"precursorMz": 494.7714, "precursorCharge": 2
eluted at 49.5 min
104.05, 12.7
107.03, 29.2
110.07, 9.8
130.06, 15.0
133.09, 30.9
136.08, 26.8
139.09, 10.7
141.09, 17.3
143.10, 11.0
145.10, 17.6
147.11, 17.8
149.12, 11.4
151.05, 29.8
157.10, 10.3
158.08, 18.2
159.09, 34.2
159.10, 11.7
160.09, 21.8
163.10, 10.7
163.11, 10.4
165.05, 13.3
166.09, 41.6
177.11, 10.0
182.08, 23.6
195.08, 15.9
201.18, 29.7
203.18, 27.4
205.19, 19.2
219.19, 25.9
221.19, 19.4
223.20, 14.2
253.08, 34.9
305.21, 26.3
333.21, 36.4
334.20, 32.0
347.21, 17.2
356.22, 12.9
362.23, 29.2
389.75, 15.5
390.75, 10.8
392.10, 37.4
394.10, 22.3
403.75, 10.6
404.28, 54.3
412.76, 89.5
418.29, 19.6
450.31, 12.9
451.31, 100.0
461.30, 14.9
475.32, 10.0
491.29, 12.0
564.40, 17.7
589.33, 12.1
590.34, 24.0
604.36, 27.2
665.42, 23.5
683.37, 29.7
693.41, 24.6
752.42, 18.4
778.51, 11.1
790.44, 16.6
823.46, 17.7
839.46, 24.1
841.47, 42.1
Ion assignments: 166.09 is y1, 404.28 is b1, 752.42 is b5, 823.46 is b6
Best candidate: [iTRAQ8plex]-VFGSGAF
Posterior probability: 0.25
Other candidates: another sequence or form 0.75

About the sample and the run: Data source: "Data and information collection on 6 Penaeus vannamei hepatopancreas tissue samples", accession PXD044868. Origin (species): Penaeus vannamei. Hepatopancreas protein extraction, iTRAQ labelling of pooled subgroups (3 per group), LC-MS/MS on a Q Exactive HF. The sample: material: hepatopancreas; treatment: white spot syndrome virus infection; time: 12 h post infection. The protease here was trypsin. These spectra were measured on Q Exactive HF.